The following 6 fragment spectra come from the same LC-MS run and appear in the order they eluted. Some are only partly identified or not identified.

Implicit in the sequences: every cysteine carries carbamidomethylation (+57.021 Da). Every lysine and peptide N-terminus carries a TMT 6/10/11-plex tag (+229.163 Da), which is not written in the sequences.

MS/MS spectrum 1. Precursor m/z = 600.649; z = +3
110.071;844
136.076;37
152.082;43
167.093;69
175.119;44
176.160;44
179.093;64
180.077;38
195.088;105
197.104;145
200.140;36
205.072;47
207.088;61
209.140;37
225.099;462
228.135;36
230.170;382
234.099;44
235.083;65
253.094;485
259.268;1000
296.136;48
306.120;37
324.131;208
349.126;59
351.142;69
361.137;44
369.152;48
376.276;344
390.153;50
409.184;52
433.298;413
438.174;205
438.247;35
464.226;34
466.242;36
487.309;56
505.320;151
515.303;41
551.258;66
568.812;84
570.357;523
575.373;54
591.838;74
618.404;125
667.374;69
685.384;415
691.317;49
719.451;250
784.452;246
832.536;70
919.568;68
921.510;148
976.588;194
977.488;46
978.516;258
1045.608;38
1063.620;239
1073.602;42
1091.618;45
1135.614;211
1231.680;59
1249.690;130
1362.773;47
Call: no confident match
Observed mass: 1798.925 Da

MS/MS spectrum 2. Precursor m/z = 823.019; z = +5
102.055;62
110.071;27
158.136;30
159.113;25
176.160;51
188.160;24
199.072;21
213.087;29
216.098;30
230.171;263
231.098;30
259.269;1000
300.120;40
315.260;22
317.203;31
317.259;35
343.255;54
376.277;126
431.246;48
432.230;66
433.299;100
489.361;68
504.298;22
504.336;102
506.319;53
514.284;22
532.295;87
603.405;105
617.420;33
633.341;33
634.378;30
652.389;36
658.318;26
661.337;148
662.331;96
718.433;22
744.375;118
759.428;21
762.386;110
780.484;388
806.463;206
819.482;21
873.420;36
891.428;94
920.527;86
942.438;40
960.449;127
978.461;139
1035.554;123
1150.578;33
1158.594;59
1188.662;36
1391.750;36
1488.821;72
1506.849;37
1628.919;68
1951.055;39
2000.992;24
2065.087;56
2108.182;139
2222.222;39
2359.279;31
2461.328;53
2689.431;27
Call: unknown
Observed mass: 4110.059 Da

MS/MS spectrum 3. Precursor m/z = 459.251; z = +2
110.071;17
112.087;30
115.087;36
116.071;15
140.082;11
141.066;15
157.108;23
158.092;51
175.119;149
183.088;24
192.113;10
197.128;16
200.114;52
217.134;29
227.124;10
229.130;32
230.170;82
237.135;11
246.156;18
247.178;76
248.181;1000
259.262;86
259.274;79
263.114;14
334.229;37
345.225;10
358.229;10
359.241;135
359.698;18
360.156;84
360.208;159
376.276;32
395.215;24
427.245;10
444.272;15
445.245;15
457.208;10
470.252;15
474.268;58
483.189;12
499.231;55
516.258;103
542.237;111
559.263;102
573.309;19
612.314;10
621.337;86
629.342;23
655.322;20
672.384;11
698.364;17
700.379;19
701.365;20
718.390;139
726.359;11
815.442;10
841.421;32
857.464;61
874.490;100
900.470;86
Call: unknown
Observed mass: 916.487 Da

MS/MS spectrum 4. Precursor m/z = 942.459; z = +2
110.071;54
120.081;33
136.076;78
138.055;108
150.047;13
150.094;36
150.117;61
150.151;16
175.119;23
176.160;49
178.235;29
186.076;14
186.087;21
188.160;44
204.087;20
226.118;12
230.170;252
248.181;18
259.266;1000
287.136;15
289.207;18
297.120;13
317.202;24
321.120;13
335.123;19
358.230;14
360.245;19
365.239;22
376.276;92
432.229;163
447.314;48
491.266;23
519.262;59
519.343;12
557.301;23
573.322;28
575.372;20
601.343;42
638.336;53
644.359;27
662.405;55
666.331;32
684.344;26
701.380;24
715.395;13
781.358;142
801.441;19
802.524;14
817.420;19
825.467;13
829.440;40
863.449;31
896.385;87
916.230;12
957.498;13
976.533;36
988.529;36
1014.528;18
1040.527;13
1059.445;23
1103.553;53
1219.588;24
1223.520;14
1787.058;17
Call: unknown
Observed mass: 1882.903 Da

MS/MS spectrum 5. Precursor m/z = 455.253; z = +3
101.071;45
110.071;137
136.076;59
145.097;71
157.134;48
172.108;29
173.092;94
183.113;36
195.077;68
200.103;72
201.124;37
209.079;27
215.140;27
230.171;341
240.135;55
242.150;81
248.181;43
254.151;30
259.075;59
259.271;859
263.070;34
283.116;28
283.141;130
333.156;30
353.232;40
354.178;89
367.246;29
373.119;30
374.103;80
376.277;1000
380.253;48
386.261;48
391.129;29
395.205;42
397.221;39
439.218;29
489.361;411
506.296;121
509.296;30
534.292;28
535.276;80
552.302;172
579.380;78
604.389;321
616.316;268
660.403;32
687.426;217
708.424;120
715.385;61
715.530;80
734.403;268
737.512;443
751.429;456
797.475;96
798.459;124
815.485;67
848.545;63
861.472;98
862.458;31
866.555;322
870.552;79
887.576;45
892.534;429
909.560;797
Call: unidentified
Observed mass: 1362.737 Da

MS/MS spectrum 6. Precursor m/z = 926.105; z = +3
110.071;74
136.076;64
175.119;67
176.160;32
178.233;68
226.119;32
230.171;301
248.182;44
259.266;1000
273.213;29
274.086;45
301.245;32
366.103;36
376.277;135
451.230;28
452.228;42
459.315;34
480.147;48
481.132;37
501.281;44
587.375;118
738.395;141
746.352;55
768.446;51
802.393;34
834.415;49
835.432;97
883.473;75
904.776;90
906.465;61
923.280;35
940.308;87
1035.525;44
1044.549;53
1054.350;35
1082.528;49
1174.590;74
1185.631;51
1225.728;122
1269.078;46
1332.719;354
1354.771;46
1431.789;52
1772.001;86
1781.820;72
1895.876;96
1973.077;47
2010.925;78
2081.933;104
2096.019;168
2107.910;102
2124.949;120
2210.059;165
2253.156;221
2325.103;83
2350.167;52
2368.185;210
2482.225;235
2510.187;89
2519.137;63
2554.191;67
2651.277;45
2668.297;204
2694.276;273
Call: none found
Observed mass: 2775.293 Da

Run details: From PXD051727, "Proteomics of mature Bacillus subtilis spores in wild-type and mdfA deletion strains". Derived from Bacillus subtilis PY79. Sample details: strain: PY79; material: mature spores; extract: high pH reversed-phase peptide fraction; fraction: 2. The proteins had been digested by trypsin. Mass spectrometer: Orbitrap Fusion.